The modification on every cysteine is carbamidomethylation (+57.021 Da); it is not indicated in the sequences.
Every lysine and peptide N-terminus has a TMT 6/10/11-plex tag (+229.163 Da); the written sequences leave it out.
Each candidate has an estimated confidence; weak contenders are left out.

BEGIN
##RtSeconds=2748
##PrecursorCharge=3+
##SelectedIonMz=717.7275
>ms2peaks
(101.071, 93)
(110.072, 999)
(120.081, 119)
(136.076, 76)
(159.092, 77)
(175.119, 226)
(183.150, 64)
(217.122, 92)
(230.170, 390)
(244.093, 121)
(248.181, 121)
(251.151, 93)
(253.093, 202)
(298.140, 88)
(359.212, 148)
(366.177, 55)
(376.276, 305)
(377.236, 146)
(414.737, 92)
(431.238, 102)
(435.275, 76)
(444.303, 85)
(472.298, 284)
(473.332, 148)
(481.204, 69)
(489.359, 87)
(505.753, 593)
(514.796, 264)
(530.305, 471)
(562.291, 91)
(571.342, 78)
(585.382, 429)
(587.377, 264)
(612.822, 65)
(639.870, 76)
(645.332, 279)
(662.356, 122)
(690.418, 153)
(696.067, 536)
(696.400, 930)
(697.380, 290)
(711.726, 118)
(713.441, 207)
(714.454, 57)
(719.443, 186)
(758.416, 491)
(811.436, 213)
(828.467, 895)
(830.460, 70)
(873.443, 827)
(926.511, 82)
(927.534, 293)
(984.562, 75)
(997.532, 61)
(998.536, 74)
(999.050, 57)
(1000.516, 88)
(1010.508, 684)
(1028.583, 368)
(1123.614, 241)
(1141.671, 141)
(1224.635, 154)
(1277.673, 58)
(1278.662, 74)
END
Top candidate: EIIQDVTLHDLDVANAR
Conf.: near certain, 99%
Competing matches: none found
Monoisotopic mass: 2150.1534 Da | Mass error: +3.4 ppm | Matched intensity: 66% | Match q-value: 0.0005 | Source protein: RuvB-like 1 (Ruvbl1, P60123) | Location: 233-249 | Protein's organism: Rattus norvegicus | Residues the ladder does not order: A14-A16
Annotated peaks:
immonium H: 110.072
b5: 828.467
y8: 873.443
y9: 1010.508
y9(2+): 505.753
y7: 758.416
y5: 530.305
b3: 585.382
cleaved tag: 230.170
b7: 1028.583
b6: 927.534
b10(2+): 697.380
b2: 472.298
y6: 645.332
y1: 175.119
b12(2+): 811.436
b4: 713.441
int(HD): 253.093
y11: 1224.635
b1: 359.212
b8: 1141.671
y12(2+): 662.356
int(QD): 244.093
p-18(3+): 711.726
y4: 431.238
int(LH): 251.151
immonium Q: 101.071
a2: 444.303
b9(2+): 639.870
int(HDLD): 481.204
y11(2+): 612.822
int(LHD): 366.177

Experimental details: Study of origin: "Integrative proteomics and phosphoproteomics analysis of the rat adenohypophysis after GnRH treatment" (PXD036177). Biological source: Rattus norvegicus. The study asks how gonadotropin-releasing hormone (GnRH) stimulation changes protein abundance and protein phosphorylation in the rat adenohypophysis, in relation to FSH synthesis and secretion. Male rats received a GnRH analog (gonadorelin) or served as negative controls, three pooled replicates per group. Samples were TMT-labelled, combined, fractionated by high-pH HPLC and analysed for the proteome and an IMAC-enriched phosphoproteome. The sample: material: adenohypophysis; multiplexed conditions: negative control and GnRH (gonadorelin) treated. The peptides come from proteins digested with trypsin. Tandem mass spectra were obtained on Q Exactive HF by means of HCD fragmentation.